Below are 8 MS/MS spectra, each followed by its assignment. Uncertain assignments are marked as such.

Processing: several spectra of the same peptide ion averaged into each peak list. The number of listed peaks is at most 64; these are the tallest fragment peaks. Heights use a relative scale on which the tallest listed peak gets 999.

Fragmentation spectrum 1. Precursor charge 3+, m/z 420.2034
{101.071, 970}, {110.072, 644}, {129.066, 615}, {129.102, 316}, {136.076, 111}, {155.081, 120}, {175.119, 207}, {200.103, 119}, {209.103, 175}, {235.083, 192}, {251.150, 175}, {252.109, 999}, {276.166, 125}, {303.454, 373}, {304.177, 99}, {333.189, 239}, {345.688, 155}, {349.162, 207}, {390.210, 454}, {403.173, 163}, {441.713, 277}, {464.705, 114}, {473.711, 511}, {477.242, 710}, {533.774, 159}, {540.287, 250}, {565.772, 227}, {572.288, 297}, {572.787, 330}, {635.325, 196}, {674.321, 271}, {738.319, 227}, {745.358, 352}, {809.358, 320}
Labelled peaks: a2 (101.071), Imm-H (110.072), b2 (129.066), y1 (175.119), b3 (200.103), internal-HA (209.103), internal-LH (251.150), y2 (276.166), y3 (333.189), y4 (390.210), y10-CH4SO 2+ (441.713), y10-H2O 2+ (464.705), y10 2+ (473.711), y5 (477.242), y12-CH4SO 2+ (533.774), y12 2+ (565.772), b8 (635.325), y8-CH4SO (674.321), y8 (738.319), y9-CH4SO (745.358), y9 (809.358)
Leading candidate: GAALHAGGM(ox)SGGTR, probability 99%

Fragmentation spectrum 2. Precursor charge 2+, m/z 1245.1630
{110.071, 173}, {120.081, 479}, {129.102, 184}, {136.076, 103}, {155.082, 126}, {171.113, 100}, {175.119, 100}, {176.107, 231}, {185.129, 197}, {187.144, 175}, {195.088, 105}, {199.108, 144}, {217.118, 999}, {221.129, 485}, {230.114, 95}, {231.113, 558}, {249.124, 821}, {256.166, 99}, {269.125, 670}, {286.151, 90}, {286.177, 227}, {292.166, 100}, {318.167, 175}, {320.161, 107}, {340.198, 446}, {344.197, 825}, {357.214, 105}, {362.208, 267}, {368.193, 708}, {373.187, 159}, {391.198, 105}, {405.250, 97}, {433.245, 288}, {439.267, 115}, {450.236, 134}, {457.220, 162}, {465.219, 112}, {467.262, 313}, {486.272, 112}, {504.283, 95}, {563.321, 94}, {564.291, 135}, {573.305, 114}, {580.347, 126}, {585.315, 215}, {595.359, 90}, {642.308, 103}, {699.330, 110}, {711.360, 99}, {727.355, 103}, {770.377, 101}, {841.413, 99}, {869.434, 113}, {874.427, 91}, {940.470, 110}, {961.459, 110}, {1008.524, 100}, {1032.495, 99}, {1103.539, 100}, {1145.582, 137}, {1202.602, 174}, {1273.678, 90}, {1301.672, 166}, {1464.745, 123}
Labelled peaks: Imm-H (110.071), Imm-F (120.081), Imm-Y (136.076), internal-PG (155.082), internal-IA (185.129), internal-HG (195.088), y2-H2O (199.108), y2 (217.118), a2 (221.129), internal-AAS (230.114), b2-H2O (231.113), b2 (249.124), internal-IAA (256.166), internal-PGN (269.125), internal-TIA (286.177), internal-YK (292.166), y3 (318.167), internal-GVY (320.161), b3-H2O (344.197), internal-TIAA (357.214), b3 (362.208), internal-PGNV (368.193), a4 (405.250), b4 (433.245), internal-HGVY (457.220), internal-PGNVV (467.262), b5-H2O (486.272), b5 (504.283), b6-H2O (573.305), internal-PGNVVL (580.347), b10 (1008.524), b11 (1145.582), b12 (1202.602), a13 (1273.678), b13 (1301.672), b14 (1464.745)
Leading candidate: FTIAASFGNVHGVYKPGNVVLTPT, probability 90%
From protein: Fructose-bisphosphate aldolase class 2 (fbaA, P0AB71)

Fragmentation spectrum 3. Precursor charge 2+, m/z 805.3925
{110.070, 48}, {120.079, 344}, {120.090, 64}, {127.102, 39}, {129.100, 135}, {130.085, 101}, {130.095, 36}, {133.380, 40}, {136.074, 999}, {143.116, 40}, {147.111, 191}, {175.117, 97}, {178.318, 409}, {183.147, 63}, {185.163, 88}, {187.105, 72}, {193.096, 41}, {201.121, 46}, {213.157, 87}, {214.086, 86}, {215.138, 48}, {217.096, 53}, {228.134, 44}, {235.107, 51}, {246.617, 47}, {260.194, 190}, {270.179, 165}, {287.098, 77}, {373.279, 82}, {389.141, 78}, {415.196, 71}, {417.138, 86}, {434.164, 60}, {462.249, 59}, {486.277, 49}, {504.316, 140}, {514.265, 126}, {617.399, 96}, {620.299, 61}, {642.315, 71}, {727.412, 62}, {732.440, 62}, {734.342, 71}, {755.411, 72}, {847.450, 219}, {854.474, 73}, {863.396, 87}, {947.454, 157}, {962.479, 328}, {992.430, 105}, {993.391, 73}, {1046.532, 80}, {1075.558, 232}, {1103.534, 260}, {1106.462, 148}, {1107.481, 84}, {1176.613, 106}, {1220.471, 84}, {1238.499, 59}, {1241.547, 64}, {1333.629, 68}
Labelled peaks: Imm-F (120.079), y1-H2O (129.100), y1-NH3 (130.085), y1 (147.111), a2 (235.107), y2 (260.194), internal-N(deam)GN (287.098), y3 (373.279), b4-NH3 (417.138), b4 (434.164), y4 (504.316), y5 (617.399), y6 (732.440), y7 (847.450), y8 (962.479), b9 (993.391), y9 (1075.558), b10 (1106.462), b10 iso1 (1107.481), y10 (1176.613), b11-NH3 (1220.471)
Leading candidate: FN(deam)GNTLDN(deam)DIMLIK, probability 95%

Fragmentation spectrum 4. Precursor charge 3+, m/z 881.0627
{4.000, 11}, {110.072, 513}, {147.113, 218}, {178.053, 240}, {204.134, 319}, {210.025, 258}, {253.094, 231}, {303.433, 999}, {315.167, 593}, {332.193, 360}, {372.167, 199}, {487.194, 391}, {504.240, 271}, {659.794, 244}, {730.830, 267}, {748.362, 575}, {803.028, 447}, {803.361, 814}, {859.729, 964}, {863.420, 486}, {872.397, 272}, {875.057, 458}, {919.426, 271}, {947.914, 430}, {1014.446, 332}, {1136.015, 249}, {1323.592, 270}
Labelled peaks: Imm-H (110.072), y1 (147.113), y2 (204.134), internal-HD (253.094), y3-NH3 (315.167), y3 (332.193), b3 (372.167), b4 (487.194), y5 (504.240), b11 2+ (659.794), y14 2+ (730.830), y7 (748.362), y22 3+ (803.028), y15-H2O 2+ (803.361), precursor-CH4SO 3+ (859.729), b8-H2O (872.397), precursor-H2O 3+ (875.057), y9 (919.426), y13 (1323.592)
Leading candidate: FSHDKSSTQYHGSM(ox)LGNPFGDQGK, probability 90%

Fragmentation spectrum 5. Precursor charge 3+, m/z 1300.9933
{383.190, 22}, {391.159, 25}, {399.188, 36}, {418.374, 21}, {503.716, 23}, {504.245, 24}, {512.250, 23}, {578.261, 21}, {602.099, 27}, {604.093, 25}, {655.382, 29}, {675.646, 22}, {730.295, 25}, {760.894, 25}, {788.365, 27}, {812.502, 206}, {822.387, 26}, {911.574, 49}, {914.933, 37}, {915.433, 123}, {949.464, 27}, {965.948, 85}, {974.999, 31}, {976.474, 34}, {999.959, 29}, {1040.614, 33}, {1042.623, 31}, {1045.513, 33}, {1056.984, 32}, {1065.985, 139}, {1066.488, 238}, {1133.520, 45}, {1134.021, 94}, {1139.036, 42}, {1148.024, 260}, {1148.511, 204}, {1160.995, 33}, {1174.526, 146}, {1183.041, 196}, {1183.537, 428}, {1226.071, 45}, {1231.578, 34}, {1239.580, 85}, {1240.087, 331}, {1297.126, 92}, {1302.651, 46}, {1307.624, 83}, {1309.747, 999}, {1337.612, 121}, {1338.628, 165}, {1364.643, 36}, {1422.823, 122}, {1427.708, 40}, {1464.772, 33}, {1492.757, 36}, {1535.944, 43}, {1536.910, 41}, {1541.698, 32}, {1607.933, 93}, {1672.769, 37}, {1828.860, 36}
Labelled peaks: b4 (391.159), internal-PTAE (399.188), b5 (504.245), y12 2+ (655.382), b7 (788.365), y7 (812.502), y8 (911.574), b16 2+ (914.933), b18-H2O 2+ (999.959), y9 (1040.614), b9 (1045.513), b19 2+ (1066.488), b20-H2O 2+ (1139.036), b20 2+ (1148.024), b20 2+ iso1 (1148.511), b21-H2O 2+ (1174.526), b21 2+ (1183.537), b22-NH3 2+ (1231.578), b22 2+ (1240.087), y12 (1309.747), y13 (1422.823), y14 (1535.944), b16 (1828.860)
Leading candidate: FAGDLFHTRPLEEEADTSN(deam)YALIPTAEVPLTNLVR, probability 90%
From protein: Serine--tRNA ligase (serS, P0A8L1)

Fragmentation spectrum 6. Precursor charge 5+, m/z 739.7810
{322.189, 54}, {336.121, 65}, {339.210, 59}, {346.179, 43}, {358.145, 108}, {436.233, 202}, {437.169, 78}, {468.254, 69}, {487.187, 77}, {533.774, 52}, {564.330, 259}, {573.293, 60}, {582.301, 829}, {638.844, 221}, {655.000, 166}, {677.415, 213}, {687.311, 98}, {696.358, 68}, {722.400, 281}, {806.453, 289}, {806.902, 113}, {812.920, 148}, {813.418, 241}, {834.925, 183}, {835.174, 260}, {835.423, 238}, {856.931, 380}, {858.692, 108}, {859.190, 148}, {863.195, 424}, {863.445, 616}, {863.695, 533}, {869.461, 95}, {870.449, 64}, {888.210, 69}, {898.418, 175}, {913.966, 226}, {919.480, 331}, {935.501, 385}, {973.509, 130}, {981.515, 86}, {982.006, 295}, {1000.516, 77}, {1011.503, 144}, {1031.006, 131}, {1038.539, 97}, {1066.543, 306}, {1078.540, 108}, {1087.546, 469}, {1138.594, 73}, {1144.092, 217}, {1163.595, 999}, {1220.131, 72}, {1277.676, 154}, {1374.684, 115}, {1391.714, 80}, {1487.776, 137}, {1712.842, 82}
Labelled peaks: y2 (322.189), internal-GYD (336.121), y5 2+ (339.210), internal-PME (358.145), y3 (436.233), internal-TGYD (437.169), y7 2+ (468.254), internal-PMEE (487.187), y8 2+ (533.774), y4 (564.330), y9-H2O 2+ (573.293), y9 2+ (582.301), y10 2+ (638.844), y16 3+ (655.000), y5 (677.415), y11 2+ (696.358), y6 (806.453), y14 2+ (856.931), y7 (935.501), y16 2+ (982.006), y17 2+ (1038.539), y8 (1066.543), y19 2+ (1138.594), b21-NH3 2+ (1144.092), y9 (1163.595), y20 2+ (1220.131), y11-NH3 (1374.684), y11 (1391.714), y14 (1712.842)
Leading candidate: FVLSNGHGSMLIYSLLHLTGYDLPMEELKNFR, probability 90%
From protein: Transketolase 1 (tktA, P27302)

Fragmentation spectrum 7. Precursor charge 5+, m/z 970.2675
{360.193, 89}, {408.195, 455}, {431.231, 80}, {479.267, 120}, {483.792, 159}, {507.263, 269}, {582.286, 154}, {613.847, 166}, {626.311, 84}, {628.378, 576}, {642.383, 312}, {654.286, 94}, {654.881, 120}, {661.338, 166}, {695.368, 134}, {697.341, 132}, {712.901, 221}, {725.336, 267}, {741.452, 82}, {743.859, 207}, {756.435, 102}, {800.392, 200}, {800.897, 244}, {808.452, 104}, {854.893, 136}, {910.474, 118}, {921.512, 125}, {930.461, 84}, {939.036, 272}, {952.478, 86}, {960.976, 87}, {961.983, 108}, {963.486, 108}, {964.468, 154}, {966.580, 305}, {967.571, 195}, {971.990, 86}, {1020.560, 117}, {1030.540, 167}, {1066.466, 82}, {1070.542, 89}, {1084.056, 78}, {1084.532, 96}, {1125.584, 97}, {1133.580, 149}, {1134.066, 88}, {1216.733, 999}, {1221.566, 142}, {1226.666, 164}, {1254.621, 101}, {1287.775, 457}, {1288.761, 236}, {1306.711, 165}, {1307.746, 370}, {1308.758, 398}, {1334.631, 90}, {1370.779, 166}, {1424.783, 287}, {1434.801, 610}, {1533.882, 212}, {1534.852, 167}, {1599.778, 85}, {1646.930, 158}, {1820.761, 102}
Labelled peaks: internal-FYP (408.195), y9 2+ (483.792), y11 2+ (613.847), y6 (628.378), y13 2+ (712.901), y7 (756.435), y9 (966.580), y9 iso1 (967.571), y11 (1226.666), y13 (1424.783)
Leading candidate: FMSTAMFYPC(cam)N(deam)YGYIN(deam)HTLSLDGDPVDVLVPTPYPLQPGSVIR, probability 60%; another sequence or form, probability 40%

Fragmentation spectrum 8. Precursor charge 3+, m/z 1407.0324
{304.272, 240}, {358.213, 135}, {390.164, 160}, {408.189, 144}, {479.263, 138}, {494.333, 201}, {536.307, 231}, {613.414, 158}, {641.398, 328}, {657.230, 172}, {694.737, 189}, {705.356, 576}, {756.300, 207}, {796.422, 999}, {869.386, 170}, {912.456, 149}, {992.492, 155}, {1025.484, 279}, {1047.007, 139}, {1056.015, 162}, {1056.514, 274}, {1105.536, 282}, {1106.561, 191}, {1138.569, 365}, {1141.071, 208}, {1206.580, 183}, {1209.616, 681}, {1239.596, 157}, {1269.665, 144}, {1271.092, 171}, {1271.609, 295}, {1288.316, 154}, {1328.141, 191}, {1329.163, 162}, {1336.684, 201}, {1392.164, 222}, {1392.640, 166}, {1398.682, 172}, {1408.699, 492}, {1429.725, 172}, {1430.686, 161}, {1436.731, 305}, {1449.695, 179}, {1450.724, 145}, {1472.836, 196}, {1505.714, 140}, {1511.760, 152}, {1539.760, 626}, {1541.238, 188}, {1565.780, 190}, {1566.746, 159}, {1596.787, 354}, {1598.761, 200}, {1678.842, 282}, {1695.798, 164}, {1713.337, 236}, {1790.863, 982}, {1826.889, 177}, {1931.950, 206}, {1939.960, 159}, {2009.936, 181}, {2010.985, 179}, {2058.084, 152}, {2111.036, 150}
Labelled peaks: internal-PYF (408.189), internal-HEVL (479.263), y4 (536.307), b5 (657.230), b6 (756.300), y6 (796.422), b7 (869.386), y8 (1025.484), b18-H2O 2+ (1047.007), b18 2+ (1056.015), b18 2+ iso1 (1056.514), b19 2+ (1105.536), y9 (1138.569), b20 2+ (1141.071), b21 2+ (1206.580), y10 (1209.616), b10 (1239.596), b22 2+ (1271.092), b22 2+ iso1 (1271.609), b24 2+ (1392.164), y12 (1436.731), b26 2+ (1505.714), b27 2+ (1541.238), y13 (1565.780), y14 (1678.842), y15-NH3 (1790.863), y17 (2009.936), b18 (2111.036)
Leading candidate: ETC(cam)HEVLKELGTKDDLLEVAMELENIALNDPYFIEK, probability 90%
From protein: Citrate synthase (gltA, P0ABH7)

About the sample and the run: Species: Escherichia coli. MS2 fragmentation method: HCD.